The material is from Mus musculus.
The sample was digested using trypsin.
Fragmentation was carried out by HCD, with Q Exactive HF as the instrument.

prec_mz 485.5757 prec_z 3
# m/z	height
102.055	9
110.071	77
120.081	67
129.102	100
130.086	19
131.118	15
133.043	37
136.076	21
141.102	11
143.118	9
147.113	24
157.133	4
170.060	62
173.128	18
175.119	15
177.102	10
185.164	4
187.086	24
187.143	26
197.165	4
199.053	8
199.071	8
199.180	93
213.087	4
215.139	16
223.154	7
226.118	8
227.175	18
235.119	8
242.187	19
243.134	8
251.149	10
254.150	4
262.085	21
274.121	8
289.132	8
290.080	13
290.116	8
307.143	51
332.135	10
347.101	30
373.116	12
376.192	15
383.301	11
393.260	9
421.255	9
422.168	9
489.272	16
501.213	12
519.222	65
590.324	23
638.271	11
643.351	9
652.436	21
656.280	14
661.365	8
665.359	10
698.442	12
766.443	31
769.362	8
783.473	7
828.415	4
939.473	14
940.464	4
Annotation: 102.055 [Imm-E]; 110.071 [Imm-H]; 129.102 [y1-H2O]; 130.086 [y1-NH3]; 133.043 [Imm-C(cam)]; 147.113 [y1]; 199.180 [a2]; 227.175 [b2]; 289.132 [y2-H2O]; 290.116 [y2-NH3]; 307.143 [y2]; 347.101 [int C(+57.02)EG]; 373.116 [int PDC(+57.02)]; 421.255 [int GLLH]; 422.168 [y3]; 501.213 [y4-H2O]; 519.222 [y4]; 638.271 [y5-H2O]; 656.280 [y5]; 769.362 [y6]; 939.473 [y8]
Ranked matches:
- LLC(+57.02)EGLLHPDC(+57.02)K (99%)
Mods: carbamidomethylation on C3 and carbamidomethylation on C11 | Elemental formula: C62H103N17O19S2 | Theoretical neutral mass: 1453.7058 Da | Precursor mass error: -0.3 ppm | Bonds covered: 8 of 11 | Stretches of unproven order: C3-E4, G5-L6